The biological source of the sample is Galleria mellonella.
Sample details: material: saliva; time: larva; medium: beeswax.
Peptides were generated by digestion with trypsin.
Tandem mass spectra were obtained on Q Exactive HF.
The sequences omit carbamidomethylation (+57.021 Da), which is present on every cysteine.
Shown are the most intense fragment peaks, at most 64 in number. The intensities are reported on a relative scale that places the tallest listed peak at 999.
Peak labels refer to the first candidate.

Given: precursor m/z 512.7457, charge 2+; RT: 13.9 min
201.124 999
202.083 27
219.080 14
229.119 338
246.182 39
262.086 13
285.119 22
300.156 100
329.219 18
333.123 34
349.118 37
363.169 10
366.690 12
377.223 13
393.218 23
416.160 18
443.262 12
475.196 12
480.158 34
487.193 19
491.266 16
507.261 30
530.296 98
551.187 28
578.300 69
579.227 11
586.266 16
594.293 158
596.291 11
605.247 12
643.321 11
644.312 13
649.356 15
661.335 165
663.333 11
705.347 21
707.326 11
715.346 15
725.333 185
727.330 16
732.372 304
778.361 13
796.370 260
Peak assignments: 246.18 y2 +VK, 393.22 y3 +M[Oxidation], 507.26 y4 +N, 594.29 y5 +S, 725.33 y6 +M, 363.17 y6++, 796.37 y7 +A, 229.12 b2 +DL, 300.16 b3 +A, 329.22 y3-CH4SO, 443.26 y4-CH4SO, 530.30 y5-CH4SO, 661.34 y6-CH4SO, 707.33 y6-H2O, 732.37 y7-CH4SO, 778.36 y7-H2O, 201.12 a2, 202.08 int(SN), 219.08 int(MS), 262.09 int(NM[Oxidation]), 333.12 int(MSN), 349.12 int(SNM[Oxidation]), 480.16 int(MSNM[Oxidation])
Candidate: DLAMSNM[Oxidation]VK - fair; or DLAM[Oxidation]SNMVK - speculative
The site of the modification is ambiguous.
Observed mass: 1023.477 Da